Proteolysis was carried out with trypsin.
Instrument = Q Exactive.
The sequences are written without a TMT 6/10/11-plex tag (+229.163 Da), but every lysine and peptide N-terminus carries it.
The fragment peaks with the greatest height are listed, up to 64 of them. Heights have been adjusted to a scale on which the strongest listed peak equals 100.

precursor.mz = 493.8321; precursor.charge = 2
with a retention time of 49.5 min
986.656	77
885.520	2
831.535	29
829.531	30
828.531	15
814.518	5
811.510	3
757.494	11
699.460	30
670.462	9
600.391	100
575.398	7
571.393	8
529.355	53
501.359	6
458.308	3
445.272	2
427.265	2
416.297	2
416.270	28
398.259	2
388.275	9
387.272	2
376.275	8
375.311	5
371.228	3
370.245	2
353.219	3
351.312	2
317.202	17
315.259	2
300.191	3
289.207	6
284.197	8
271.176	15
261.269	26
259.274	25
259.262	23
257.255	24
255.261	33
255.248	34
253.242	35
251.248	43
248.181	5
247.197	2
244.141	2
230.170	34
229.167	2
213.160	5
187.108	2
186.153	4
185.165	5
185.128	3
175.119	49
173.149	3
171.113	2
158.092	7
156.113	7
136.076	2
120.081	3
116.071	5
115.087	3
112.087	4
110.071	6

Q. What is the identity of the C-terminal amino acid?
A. Arginine (R)

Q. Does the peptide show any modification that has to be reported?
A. No modification to report.

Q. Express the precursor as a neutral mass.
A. Evaluating 2 × (m/z − 1.00728) gives 985.650 Da.

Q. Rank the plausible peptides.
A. SVLAVIR
Posterior probability: 0.95

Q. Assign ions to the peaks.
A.
y1 +R 175.119
y3 +VI 387.272
y4 +A 458.308
y5 +L 571.393
y6 +V 670.462
b1 +S 317.202
b2 +V 416.270
b3 +L 529.355
b4 +A 600.391
b5 +V 699.460
y1-NH3 158.092
y2-NH3 271.176
y3-NH3 370.245
b2-H2O 398.259
a1 289.207
a2 388.275
a3 501.359
parent 986.656
internal-VLA 284.197
imm. R-NH3 112.087
cleaved tag 230.170

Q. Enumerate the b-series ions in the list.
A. b1, b2, b3, b4 and b5.

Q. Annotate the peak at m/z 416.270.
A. The ion b2 gives the peak at m/z 416.270; it corresponds to the first 2 residues (SV), charge 1+.

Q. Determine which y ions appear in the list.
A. y1, y3, y4, y5 and y6.

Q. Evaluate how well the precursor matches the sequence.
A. The calculated m/z is 493.8316, so the error is +1.0 ppm.